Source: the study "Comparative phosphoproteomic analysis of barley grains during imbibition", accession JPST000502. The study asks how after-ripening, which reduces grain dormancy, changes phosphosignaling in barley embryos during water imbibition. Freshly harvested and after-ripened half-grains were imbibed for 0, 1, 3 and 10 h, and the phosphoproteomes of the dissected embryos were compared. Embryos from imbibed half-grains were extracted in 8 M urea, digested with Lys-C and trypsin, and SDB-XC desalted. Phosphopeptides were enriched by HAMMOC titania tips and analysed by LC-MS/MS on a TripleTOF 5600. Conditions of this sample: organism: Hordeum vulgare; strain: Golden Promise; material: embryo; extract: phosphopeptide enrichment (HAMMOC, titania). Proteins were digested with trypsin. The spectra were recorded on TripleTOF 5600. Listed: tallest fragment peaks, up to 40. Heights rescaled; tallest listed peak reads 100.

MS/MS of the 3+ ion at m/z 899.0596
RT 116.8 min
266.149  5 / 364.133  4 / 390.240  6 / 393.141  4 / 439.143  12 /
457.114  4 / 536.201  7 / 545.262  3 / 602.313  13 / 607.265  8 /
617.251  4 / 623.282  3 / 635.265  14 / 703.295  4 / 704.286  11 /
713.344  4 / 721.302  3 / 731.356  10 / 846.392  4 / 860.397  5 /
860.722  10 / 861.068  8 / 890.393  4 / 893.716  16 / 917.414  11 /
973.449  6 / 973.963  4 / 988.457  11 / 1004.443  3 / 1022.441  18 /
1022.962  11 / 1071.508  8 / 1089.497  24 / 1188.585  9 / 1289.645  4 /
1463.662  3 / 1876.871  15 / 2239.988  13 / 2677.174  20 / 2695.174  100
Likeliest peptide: QPDDPVS(+79.97)PSASASSTVTAADEPDKDK 90%
Mods: phosphorylation on S7 | Molecular formula: C107H172N29O50P | Calculated monoisotopic mass: 2694.1545 Da | Precursor mass error: +0.9 ppm | Intensity explained: 70% | Bonds covered: 13 of 25 | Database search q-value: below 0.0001 | Precursor neutral mass: 2694.157 Da
Fragment assignments:
  390.240 y(3)
  439.143 b(4)-NH3
  536.201 b(5)-NH3
  545.262 y(10)^2
  602.313 y(5)
  635.265 b(6)-NH3
  713.344 y(6)-H2O
  721.302 b(7)-H3PO4
  731.356 y(6)
  846.392 y(7)
  917.414 y(8)
  973.449 y(20)-H3PO4^2
  988.457 y(9)
  1022.441 y(20)^2
  1071.508 y(10)-H2O
  1089.497 y(10)
  1188.585 y(11)
  1289.645 y(12)
  1463.662 y(14)
  1876.871 y(19)
  2239.988 y(22)
  2695.174 precursor